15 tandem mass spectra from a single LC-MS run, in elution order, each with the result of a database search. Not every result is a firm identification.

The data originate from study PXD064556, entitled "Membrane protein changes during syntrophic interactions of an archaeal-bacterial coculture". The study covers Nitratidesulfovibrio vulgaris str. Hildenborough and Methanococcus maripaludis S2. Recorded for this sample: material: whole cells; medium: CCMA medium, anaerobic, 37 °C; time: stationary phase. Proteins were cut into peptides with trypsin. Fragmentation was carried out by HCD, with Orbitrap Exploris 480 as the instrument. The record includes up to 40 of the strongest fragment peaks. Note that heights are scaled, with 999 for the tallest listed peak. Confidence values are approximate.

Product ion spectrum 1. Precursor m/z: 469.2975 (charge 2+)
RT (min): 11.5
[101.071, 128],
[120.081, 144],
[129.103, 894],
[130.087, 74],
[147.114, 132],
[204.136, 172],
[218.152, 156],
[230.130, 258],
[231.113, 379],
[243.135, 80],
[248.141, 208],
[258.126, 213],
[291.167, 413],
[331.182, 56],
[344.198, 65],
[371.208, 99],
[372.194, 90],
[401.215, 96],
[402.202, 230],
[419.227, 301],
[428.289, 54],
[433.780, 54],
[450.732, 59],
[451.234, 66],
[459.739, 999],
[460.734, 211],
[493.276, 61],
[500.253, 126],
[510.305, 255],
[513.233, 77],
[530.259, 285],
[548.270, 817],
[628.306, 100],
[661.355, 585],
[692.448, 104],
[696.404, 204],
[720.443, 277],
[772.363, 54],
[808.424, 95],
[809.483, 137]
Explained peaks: 218.152 (y2 +KA); 428.289 (y4 +PI); 696.404 (y7 +GPN); 809.483 (y8 +L); 510.305 (b5); 720.443 (b7 +PI); 493.276 (b5-17); 692.448 (a7)
Ranking: {"KLGPNPIKA": 0.90}
Likely interfering peptide: QFIEQSGK (2+), giving 147.114 (y1); 204.136 (y2); 291.167 (y3); 419.227 (y4); 548.270 (y5); 661.355 (y6); 808.424 (y7)

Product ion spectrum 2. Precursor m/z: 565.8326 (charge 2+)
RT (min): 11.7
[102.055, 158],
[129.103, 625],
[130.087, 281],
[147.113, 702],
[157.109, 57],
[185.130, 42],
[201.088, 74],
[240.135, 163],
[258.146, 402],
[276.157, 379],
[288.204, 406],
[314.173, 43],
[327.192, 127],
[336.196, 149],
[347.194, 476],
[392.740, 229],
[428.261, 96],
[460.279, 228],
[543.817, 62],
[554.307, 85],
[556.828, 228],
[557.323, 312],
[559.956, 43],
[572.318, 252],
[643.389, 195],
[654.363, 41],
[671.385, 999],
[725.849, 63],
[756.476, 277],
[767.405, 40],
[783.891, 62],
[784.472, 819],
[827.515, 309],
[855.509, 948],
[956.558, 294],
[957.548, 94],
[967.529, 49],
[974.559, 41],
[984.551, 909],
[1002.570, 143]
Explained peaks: 147.113 (y1 +K); 276.157 (y2 +E); 347.194 (y3 +A); 460.279 (y4 +L); 974.559 (y10); 572.318 (b6); 671.385 (b7 +V); 336.196 (b7^2); 784.472 (b8 +L); 392.740 (b8^2); 855.509 (b9 +A); 428.261 (b9^2); 984.551 (b10 +E); 129.103 (y1-18); 130.087 (y1-17); 258.146 (y2-18); 554.307 (b6-18); 654.363 (b7-17); 327.192 (b7-18^2); 967.529 (b10-17); 643.389 (a7); 756.476 (a8); 827.515 (a9); 956.558 (a10); 556.828 (prec-18^2); 557.323 (prec-17^2); 185.130 (LA internal); 201.088 (AE internal); 314.173 (LAE internal); 102.055 (Imm-E)
Ranking: {"RGVGTTVLAEK": 0.99}

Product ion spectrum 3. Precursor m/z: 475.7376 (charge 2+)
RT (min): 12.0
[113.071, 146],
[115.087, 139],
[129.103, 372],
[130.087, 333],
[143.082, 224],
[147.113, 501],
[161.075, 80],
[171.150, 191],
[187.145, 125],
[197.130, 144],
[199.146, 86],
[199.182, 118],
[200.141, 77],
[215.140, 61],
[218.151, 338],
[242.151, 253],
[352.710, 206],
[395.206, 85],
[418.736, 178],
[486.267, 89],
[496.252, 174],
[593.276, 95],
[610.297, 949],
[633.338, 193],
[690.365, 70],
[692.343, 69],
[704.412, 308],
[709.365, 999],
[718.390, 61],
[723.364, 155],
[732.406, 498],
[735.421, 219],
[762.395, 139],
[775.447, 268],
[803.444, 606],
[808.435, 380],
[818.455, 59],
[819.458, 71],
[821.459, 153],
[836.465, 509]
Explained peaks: 147.113 (y1 +K); 762.395 (y7); 129.103 (y1-18); 130.087 (y1-17); 161.075 (a2)
Ranking: {"GMTNLEASK": 0.65, "GMTNIEASK": 0.25}
The I/L forms fit the peaks equally well.
Likely interfering peptide: LTDRFVAK (2+), giving 215.140 (b2); 218.151 (y2); 486.267 (b4); 633.338 (b5); 732.406 (b6); 803.444 (b7); 836.465 (y7)

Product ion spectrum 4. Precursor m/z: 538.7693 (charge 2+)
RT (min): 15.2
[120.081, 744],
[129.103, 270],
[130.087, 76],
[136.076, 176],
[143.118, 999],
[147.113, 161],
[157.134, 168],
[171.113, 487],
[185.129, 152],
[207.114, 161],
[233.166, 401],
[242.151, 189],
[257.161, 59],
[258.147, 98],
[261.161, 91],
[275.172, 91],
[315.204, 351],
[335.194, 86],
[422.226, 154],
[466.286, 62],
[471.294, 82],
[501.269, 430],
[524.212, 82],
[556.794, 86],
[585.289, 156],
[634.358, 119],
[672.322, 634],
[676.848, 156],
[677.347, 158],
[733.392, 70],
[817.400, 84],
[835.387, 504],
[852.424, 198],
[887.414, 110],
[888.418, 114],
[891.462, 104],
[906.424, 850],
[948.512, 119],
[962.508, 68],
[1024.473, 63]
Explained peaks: 147.113 (y1 +K); 335.194 (y3 +ST); 422.226 (y4 +S); 585.289 (y5 +Y); 672.322 (y6 +S); 835.387 (y7 +Y); 906.424 (y8 +A); 171.113 (b2 +GI); 242.151 (b3 +A); 129.103 (y1-18); 130.087 (y1-17); 888.418 (y8-18); 143.118 (a2); 157.134 (IA-28 internal); 185.129 (IA internal); 136.076 (Imm-Y)
Ranking: {"GIAYSYSSTK": 0.99}

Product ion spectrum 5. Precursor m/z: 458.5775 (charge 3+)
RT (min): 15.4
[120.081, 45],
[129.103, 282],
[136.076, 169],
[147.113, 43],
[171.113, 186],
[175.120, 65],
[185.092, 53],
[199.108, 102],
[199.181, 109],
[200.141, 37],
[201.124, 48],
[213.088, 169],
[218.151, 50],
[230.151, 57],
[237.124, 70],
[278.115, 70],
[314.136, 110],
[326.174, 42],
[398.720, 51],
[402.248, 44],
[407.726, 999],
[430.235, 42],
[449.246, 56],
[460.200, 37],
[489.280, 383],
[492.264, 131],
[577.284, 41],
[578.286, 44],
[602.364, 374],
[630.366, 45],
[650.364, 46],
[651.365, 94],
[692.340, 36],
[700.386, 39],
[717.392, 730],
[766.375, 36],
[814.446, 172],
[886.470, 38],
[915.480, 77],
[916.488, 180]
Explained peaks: 147.113 (y1 +K); 218.151 (y2 +A); 430.235 (y4 +PD); 886.470 (y9); 492.264 (y10^2 +P); 278.115 (b2 +YN); 129.103 (y1-18); 200.141 (y2-18); 201.124 (y2-17); 136.076 (Imm-Y)
Ranking: {"YNLPDAAAKPDAK": 0.90}
Likely interfering peptide: TPDLSQVR (2+), giving 175.120 (y1); 199.108 (b2); 314.136 (b3); 402.248 (y3); 489.280 (y4); 602.364 (y5); 717.392 (y6); 814.446 (y7)

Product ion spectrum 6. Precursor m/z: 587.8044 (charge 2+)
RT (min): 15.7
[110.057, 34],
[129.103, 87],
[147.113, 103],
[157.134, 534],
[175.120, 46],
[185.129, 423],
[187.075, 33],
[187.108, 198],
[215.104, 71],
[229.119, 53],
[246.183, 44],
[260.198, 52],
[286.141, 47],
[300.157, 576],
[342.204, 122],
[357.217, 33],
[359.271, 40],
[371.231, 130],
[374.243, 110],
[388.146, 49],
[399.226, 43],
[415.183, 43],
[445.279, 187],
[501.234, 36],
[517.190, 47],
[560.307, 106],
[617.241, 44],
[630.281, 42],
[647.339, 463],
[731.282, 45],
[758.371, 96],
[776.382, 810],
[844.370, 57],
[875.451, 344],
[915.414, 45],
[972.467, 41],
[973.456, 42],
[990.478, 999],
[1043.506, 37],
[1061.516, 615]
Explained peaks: 147.113 (y1 +K); 260.198 (y2 +I); 374.243 (y3 +N); 445.279 (y4 +A); 560.307 (y5 +D); 647.339 (y6 +S); 776.382 (y7 +E); 875.451 (y8 +V); 990.478 (y9 +D); 1061.516 (y10 +A); 185.129 (b2 +IA); 300.157 (b3 +D); 399.226 (b4 +V); 915.414 (b9); 129.103 (y1-18); 357.217 (y3-17); 758.371 (y7-18); 972.467 (y9-18); 973.456 (y9-17); 1043.506 (y10-18); 157.134 (a2); 371.231 (a4); 187.108 (DV-28 internal); 215.104 (DV internal); 229.119 (VE internal); 286.141 (ADV internal); 388.146 (SDAN internal); 415.183 (ADVE internal)
Ranking: {"IADVESDANIK": 0.99}

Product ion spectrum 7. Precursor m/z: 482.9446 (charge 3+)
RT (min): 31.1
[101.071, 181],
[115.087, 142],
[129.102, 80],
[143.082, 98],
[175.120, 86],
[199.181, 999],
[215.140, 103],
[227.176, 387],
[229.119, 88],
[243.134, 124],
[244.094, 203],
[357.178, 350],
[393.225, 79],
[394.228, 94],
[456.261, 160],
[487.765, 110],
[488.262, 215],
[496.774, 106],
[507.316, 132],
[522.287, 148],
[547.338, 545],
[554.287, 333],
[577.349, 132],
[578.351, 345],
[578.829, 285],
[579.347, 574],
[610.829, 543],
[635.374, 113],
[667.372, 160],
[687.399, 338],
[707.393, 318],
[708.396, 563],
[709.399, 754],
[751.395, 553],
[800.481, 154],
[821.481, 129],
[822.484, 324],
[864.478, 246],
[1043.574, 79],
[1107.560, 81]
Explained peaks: 547.338 (y4); 751.395 (y6 +GM[Oxidation]); 864.478 (y7 +L); 496.774 (y8^2 +Q); 1107.560 (y9 +D); 554.287 (y9^2); 610.829 (y10^2 +L); 667.372 (y11^2 +L); 227.176 (b2 +LL); 129.102 (y1-18); 687.399 (y6-64); 800.481 (y7-64); 488.262 (y8-17^2); 1043.574 (y9-64); 522.287 (y9-64^2); 578.829 (y10-64^2); 635.374 (y11-64^2); 199.181 (a2); 357.178 (LDQ internal); 101.071 (Imm-Q)
Ranking: {"LLLDQLGM[Oxidation]PFRK": 0.99}

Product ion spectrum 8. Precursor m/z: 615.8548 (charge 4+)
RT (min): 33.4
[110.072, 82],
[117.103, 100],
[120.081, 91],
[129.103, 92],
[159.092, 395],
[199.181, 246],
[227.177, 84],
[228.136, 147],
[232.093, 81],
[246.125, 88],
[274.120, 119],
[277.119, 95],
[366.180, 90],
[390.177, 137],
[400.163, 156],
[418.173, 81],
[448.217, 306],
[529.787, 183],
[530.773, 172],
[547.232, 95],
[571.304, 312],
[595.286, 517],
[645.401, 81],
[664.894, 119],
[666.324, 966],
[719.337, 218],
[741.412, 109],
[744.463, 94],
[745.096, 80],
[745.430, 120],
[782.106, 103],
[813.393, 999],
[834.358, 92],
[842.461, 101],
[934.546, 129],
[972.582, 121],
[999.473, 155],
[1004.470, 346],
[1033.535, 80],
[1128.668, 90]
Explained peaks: 645.401 (y5); 744.463 (y6 +V); 972.582 (y8 +DI); 1128.668 (y10 +GV); 664.894 (y12^2 +VT); 934.546 (y17^2); 745.096 (y20^3 +VEH); 228.136 (b2 +VQ); 1033.535 (b9); 129.103 (y1-18); 110.072 (Imm-H); 745.430 (y20^3 isotope)
Ranking: {"VQVEHPITEVVTGVDIVKEQIK": 0.90}
Likely interfering peptide: SGSWFAFGSER (2+), giving 232.093 (b3); 418.173 (b4); 448.217 (y4); 595.286 (y5); 666.324 (y6); 813.393 (y7); 999.473 (y8)

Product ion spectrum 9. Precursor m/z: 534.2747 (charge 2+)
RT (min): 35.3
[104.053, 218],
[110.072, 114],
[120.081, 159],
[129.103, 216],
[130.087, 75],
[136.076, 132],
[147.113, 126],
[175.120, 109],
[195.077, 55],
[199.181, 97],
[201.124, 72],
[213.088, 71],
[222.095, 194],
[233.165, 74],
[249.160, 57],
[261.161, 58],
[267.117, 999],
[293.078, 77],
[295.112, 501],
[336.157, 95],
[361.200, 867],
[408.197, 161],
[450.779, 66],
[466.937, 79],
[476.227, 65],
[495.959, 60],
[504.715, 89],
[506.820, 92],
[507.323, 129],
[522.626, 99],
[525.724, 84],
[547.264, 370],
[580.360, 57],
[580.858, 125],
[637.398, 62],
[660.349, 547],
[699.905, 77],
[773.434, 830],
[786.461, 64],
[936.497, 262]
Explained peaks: 175.120 (y1 +R); 361.200 (y2 +W); 476.227 (y3 +D); 547.264 (y4 +A); 660.349 (y5 +I); 773.434 (y6 +L); 936.497 (y7 +Y); 295.112 (b2 +MY); 408.197 (b3 +L); 267.117 (a2); 104.053 (Imm-M); 136.076 (Imm-Y)
Ranking: {"MYLIADWR": 0.99}

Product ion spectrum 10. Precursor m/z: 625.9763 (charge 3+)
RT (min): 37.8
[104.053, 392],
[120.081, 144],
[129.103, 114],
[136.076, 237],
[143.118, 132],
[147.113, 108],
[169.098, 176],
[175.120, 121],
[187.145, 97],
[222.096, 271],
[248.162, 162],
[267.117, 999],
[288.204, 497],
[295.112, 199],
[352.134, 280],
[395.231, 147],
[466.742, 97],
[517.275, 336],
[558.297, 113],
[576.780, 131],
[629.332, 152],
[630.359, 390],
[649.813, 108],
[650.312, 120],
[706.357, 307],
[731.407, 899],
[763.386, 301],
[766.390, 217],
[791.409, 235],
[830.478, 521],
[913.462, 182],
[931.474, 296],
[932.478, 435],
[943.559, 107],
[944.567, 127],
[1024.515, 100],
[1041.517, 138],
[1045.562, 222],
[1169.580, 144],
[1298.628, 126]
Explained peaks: 147.113 (y1 +K); 248.162 (y2 +T); 395.231 (y3 +F); 558.297 (y4 +Y); 629.332 (y5 +A); 766.390 (y6 +H); 913.462 (y7 +F); 1041.517 (y8 +Q); 1169.580 (y9 +Q); 1298.628 (y10 +E); 649.813 (y10^2); 706.357 (y11^2 +L); 791.409 (y13^2 +GI); 295.112 (b2 +MY); 352.134 (b3 +G); 129.103 (y1-18); 576.780 (y9-17^2); 267.117 (a2); 104.053 (Imm-M); 120.081 (Imm-F); 136.076 (Imm-Y); 650.312 (y10^2 isotope)
Ranking: {"MYGILEQQFHAYFTK": 0.99}
Likely interfering peptide: IDKGMFAPAIVTINDLR (3+), giving 175.120 (y1); 288.204 (y2); 517.275 (y4); 630.359 (y5); 731.407 (y6); 763.386 (b7); 830.478 (y7); 931.474 (b9); 943.559 (y8)

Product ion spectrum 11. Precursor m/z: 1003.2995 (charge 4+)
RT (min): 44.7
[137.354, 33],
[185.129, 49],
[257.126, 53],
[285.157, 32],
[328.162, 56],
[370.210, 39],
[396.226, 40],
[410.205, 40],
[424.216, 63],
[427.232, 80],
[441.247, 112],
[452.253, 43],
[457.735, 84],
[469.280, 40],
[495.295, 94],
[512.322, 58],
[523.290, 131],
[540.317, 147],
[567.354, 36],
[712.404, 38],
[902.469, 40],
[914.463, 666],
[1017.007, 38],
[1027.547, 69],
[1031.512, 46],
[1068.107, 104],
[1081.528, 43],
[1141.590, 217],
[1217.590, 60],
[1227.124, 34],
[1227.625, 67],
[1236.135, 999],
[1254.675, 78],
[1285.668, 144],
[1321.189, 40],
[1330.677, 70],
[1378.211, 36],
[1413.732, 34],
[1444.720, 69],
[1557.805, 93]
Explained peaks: 1068.107 (y21^2); 712.404 (y21^3); 185.129 (b2 +IA)
Ranking: {"IAGVDYKLQPMDFNGIIPGLQTGNVDVGIAGITIKPER": 0.60, "none of these": 0.40}
Likely interfering peptide: LAANAVPLVEKYGDEWINIPEEELAAR (3+), giving 370.210 (b4); 441.247 (b5); 540.317 (b6); 914.463 (y8); 1027.547 (y9); 1141.590 (y10); 1254.675 (y11)

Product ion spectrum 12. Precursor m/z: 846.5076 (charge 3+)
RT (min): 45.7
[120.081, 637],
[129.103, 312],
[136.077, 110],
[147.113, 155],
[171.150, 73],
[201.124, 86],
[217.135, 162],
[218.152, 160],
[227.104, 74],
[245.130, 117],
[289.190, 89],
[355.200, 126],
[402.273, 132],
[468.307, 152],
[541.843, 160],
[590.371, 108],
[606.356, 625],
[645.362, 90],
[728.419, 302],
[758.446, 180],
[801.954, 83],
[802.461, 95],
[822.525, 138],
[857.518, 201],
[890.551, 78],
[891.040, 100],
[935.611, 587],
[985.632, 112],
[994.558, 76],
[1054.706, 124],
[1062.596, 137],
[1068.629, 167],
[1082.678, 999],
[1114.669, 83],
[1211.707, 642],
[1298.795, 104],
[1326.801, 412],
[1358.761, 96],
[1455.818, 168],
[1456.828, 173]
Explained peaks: 147.113 (y1 +K); 218.152 (y2 +A); 289.190 (y3 +A); 402.273 (y4 +L); 645.362 (y6 +QD); 758.446 (y7 +L); 857.518 (y8 +V); 1211.707 (y11 +PEK); 606.356 (y11^2); 1455.818 (y13 +PF); 728.419 (y13^2); 801.954 (y14^2 +F); 822.525 (b8); 935.611 (b9 +L); 468.307 (b9^2); 1082.678 (b10 +F); 541.843 (b10^2); 590.371 (b11^2 +P); 1326.801 (b12 +F); 1068.629 (b19^2); 201.124 (y2-17); 129.103 (a2); 217.135 (FP-28 internal); 227.104 (PE internal); 245.130 (FP internal); 355.200 (PEK internal); 120.081 (Imm-F); 802.461 (y14^2 isotope); 1456.828 (y13 isotope)
Ranking: {"VGLVRPVTLFPFPEKVLQDLAAK": 0.99}

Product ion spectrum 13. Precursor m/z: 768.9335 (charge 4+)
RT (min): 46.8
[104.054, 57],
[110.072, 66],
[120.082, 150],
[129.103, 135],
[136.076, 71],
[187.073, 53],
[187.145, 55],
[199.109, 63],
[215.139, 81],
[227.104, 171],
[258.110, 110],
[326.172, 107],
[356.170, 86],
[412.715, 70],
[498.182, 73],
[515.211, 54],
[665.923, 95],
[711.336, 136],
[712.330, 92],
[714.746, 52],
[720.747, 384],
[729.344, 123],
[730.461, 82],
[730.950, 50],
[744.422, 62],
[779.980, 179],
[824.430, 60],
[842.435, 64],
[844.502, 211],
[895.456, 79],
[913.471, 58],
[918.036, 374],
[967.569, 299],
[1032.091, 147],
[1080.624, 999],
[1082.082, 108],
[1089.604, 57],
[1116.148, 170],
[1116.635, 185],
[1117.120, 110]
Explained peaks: 665.923 (y11^2); 779.980 (y13^2 +VE); 844.502 (y14^2 +E); 918.036 (y15^2 +F); 967.569 (y16^2 +V); 1032.091 (y17^2 +E); 1080.624 (y18^2 +P); 720.747 (y18^3); 1116.148 (y19^2 +A); 744.422 (y19^3); 258.110 (b2 +QE); 515.211 (b5 +AGE); 729.344 (b7 +IT); 842.435 (b8 +L); 913.471 (b9 +A); 498.182 (b5-17); 711.336 (b7-18); 824.430 (b8-18); 895.456 (b9-18); 187.073 (GE internal); 187.145 (IT-28 internal); 199.109 (PE-28 internal); 215.139 (IT internal); 227.104 (PE internal); 326.172 (PEV internal); 110.072 (Imm-H); 120.082 (Imm-F)
Ranking: {"QEAGEITLAPEVFEVEVRPEILHLVVR": 0.90}

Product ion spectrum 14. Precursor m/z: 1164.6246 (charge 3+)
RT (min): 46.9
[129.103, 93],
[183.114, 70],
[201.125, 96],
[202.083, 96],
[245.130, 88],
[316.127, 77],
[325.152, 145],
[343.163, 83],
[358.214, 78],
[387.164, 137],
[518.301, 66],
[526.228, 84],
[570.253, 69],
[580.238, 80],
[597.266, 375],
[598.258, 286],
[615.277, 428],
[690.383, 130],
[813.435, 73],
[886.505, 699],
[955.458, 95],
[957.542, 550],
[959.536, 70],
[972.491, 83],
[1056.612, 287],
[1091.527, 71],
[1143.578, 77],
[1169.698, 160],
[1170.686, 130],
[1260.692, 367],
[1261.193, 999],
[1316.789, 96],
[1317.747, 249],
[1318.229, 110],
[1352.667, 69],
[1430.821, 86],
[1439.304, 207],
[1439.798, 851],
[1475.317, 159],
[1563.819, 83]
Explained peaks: 518.301 (y5); 690.383 (y7 +TA); 886.505 (y9 +PV); 957.542 (y10 +A); 1056.612 (y11 +V); 1169.698 (y12 +L); 1260.692 (y24^2); 1439.304 (y27^2 +PFL); 343.163 (b3 +EVN); 615.277 (b6 +SNA); 972.491 (b9 +PFL); 129.103 (y1-18); 325.152 (b3-18); 526.228 (b5-18); 597.266 (b6-18); 955.458 (b9-17); 1352.667 (b13-18); 201.125 (a2); 202.083 (NS internal); 245.130 (PF internal); 316.127 (NSN internal); 358.214 (PFL internal); 387.164 (NSNA internal); 1261.193 (y24^2 isotope)
Ranking: {"EVNSNAPFLPGMLQTGKYDLFLVAPVTANSVAK": 0.90}

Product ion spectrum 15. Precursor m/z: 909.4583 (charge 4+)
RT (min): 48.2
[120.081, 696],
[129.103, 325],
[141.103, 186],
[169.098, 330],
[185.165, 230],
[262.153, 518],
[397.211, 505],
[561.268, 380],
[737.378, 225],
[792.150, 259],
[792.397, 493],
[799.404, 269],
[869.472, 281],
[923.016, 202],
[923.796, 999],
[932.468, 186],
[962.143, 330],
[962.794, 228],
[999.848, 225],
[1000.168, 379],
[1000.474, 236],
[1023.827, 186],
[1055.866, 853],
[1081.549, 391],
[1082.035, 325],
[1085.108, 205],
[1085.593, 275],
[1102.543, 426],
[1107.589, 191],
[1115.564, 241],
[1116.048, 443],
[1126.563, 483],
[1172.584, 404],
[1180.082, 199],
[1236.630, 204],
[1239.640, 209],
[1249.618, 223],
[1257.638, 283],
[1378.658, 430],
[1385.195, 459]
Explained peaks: 1126.563 (y9); 1239.640 (y10 +L); 737.378 (y12^2 +PH); 1172.584 (b12); 1081.549 (b20^2); 799.404 (b22^3 +PH); 1180.082 (y19-17^2); 262.153 (b6-17^2); 120.081 (Imm-F)
Ranking: {"AGVSPKDFVDGVSGQFRDLWPHLGVEYDQFIR": 0.60, "none of these": 0.40}